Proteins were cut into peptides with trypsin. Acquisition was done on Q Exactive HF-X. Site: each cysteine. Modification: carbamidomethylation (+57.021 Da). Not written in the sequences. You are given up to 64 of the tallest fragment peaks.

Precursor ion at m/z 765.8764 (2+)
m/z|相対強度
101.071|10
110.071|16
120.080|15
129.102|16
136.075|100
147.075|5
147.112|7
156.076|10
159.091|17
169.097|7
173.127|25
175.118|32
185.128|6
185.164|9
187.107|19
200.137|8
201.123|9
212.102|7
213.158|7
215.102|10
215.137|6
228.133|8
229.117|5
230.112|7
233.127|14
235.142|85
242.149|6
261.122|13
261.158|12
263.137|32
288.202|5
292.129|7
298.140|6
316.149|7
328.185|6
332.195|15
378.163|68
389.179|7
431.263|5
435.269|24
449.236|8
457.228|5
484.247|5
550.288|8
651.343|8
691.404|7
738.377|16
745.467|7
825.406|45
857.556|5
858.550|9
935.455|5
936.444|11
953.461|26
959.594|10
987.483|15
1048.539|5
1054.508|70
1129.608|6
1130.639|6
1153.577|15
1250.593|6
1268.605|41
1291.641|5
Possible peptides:
1. YVDVTQSSTDFLR	very strong
Modified residues: none | Molecular formula: C67H103N17O24 | Calculated monoisotopic mass: 1529.7362 Da | Cleavage: one end was not made by the enzyme | Order taken from the database: Y1-V2, T9-D10
Peak identities:
- 101.071: Q immonium
- 120.080: F immonium
- 136.075: Y immonium
- 173.127: int VT-CO
- 175.118: y1
- 187.107: int VD-CO
- 201.123: int VT
- 212.102: int TQ-H2O
- 215.102: int VD
- 230.112: int TQ
- 235.142: a2
- 261.158: int FL
- 263.137: b2
- 288.202: y2
- 298.140: int DVT-H2O
- 316.149: int DVT
- 378.163: b3
- 435.269: y3
- 651.343: y5
- 738.377: y6
- 825.406: y7
- 935.455: y8-H2O
- 936.444: y8-NH3
- 953.461: y8
- 1054.508: y9
- 1153.577: y10
- 1250.593: y11-H2O
- 1268.605: y11